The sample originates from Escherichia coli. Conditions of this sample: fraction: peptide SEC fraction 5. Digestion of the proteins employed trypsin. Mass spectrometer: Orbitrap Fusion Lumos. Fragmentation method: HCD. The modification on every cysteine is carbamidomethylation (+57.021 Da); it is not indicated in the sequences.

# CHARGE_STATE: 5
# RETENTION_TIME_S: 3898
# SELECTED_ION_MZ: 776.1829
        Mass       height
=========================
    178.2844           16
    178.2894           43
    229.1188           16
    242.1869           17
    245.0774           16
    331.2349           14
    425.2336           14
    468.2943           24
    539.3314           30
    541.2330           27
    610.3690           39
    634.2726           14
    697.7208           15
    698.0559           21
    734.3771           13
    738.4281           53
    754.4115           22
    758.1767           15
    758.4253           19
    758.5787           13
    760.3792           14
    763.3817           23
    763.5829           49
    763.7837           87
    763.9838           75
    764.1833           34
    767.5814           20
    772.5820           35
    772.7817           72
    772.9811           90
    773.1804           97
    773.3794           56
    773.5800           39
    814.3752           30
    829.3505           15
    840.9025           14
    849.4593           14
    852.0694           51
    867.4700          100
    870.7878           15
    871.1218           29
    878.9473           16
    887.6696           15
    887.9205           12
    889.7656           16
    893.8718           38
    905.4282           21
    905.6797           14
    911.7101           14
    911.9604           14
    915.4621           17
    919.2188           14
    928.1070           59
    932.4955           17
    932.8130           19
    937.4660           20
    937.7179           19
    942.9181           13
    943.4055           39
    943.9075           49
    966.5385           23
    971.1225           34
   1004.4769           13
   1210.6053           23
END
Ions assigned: internal EV (229.1188), y2-H2O (242.1869), internal DE (245.0774), y3 (331.2349), y8-H2O^2 (425.2336), y4 (468.2943), y5 (539.3314), b10^2 (541.2330), y6 (610.3690), b11^2 (634.2726), y19^3 (697.7208), y19^3+i (698.0559), y7 (738.4281), y14^2 (754.4115), p-CH4SO^5 (763.3817), p-CH4SO^5+i (763.5829), p-CH4SO^5+2i (763.7837), p-CH4SO^5+3i (763.9838), p-H2O^5 (772.5820), p-NH3^5 (772.7817), p-NH3^5+i (772.9811), p-NH3^5+2i (773.1804), p-NH3^5+3i (773.3794), b21^3 (814.3752), b14^2 (829.3505), y8-H2O (849.4593), b22^3 (852.0694), y8 (867.4700), y23^3 (870.7878), y23^3+i (871.1218), b23^3 (889.7656), b15^2 (893.8718), b24^3 (928.1070), y17^2 (932.4955), y24^3 (932.8130), b16^2 (943.4055), b16^2+i (943.9075), y9 (966.5385), b25^3 (971.1225), y11 (1210.6053)
Candidates:
* MSM(+15.99)GHEVVGHWFNEEVKENLALLDEVEQAAHALK (55%)
* M(+15.99)SMGHEVVGHWFNEEVKENLALLDEVEQAAHALK (45%)
Too few site-determining ions to place the modification firmly.
Protein match: UPF0231 protein YacL (yacL, P0A8E6)
Position in protein: 17-50
Taxon: Escherichia coli
Observed mass: 3875.878 Da